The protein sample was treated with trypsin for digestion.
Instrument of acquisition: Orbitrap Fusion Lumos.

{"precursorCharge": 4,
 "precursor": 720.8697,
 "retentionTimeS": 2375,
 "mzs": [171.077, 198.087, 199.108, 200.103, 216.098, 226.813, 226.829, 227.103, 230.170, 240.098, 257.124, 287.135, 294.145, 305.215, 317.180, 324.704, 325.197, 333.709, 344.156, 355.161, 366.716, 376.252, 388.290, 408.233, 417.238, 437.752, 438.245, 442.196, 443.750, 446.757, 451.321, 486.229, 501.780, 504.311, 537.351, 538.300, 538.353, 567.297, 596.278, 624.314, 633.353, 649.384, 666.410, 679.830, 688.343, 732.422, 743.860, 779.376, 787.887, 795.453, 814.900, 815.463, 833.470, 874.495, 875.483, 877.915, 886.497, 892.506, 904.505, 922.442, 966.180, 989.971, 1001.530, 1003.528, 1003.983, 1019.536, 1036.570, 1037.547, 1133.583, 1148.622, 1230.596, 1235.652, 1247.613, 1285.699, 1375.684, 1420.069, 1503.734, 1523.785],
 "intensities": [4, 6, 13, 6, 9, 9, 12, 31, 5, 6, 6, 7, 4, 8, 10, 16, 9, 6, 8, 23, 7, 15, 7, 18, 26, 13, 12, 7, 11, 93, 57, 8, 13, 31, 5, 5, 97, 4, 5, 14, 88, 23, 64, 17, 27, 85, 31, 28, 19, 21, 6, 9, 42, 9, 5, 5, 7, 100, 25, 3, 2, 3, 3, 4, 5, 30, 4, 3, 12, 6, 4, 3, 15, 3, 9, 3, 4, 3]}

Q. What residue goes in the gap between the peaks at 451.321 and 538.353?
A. The step is 87.032; serine (S) has residue mass 87.032 and matches it.

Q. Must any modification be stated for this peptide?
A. Yes, report a TMTpro tag on the N-terminus and a TMTpro tag on K22.

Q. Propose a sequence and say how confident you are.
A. (tmtpro)-AQEVTADNNQQAASGAQPEQSK(tmtpro) (prob. 99%)

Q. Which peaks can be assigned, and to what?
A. 198.09 [int. QS-18], 199.11 [int. PE-28], 200.10 [int. QA], 216.10 [int. QS], 227.10 [int. PE], 257.12 [int. QQ], 287.14 [int. AASG], 305.22 [whole tag], 324.70 [y3-18^2], 325.20 [y3-17^2], 333.71 [y3^2], 344.16 [int. SGAQ], 355.16 [int. QPE], 376.25 [b1], 437.75 [y5-18^2], 438.25 [y5-17^2], 442.20 [int. PEQS], 446.76 [y5^2], 451.32 [y1], 501.78 [y6-18^2], 504.31 [b2], 538.35 [y2], 633.35 [b3], 649.38 [y3-17], 666.41 [y3], 732.42 [b4], 795.45 [y4], 815.46 [b5-18], 833.47 [b5], 874.50 [y5-18], 875.48 [y5-17], 886.50 [b6-18], 892.51 [y5], 904.51 [b6], 1001.53 [b7-18], 1019.54 [b7], 1133.58 [b8], 1148.62 [y8], 1230.60 [b9-17], 1235.65 [y9], 1247.61 [b9], 1375.68 [b10], 1503.73 [b11]

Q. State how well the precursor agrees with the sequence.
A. Theoretical m/z 720.8699; mass error -0.3 ppm.

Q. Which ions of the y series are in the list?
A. y1, y2, y3, y4, y5, y8 and y9.

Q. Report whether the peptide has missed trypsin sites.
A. None were missed.